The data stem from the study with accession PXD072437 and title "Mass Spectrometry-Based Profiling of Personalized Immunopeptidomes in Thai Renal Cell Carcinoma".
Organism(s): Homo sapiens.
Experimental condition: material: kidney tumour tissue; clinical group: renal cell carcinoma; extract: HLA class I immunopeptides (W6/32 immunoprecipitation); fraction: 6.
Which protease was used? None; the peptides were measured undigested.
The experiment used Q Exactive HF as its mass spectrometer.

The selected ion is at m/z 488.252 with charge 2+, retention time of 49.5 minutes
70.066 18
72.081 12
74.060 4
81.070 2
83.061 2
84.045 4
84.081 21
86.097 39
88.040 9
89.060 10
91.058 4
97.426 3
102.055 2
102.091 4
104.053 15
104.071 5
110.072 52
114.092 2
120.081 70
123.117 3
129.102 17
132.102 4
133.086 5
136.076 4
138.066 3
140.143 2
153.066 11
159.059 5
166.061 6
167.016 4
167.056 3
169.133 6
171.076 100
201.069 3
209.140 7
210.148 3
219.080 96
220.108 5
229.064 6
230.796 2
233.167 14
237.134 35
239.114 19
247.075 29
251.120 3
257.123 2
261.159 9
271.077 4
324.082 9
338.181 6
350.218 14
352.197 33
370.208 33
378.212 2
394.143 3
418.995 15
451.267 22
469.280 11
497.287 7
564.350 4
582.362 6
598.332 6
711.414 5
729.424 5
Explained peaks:
  132.102 y1 +I
  370.208 y3 +HT
  469.280 y4 +V
  582.362 y5 +I
  729.424 y6 +F
  247.075 b2 +DM
  394.143 b3 +F
  114.092 y1-H2O
  352.197 y3-H2O
  451.267 y4-H2O
  564.350 y5-H2O
  711.414 y6-H2O
  229.064 b2-H2O
  88.040 a1
  219.080 a2
  209.140 internal-VH-CO
  233.167 internal-FI-CO
  237.134 internal-VH
  239.114 internal-HT
  261.159 internal-FI
  338.181 internal-VHT
  350.218 internal-IVH
  497.287 internal-FIVH
  72.081 Imm-V
  74.060 Imm-T
  86.097 Imm-L/I
  104.053 Imm-M
  110.072 Imm-H
  120.081 Imm-F
Rank 1: DMFIVHTI
Posterior probability: 0.98
Close rivals: -
Mods: none
Molecular formula: C45H70N10O12S
Calculated monoisotopic mass: 974.4895 Da
Bond coverage: 5 of 7
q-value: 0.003
From protein: Alpha-actinin-4 (ACTN4, O43707)
Residues: 553-560
Taxon: Homo sapiens
Measured neutral mass: 974.489 Da
Stretches of unproven order: D1-M2, H6-T7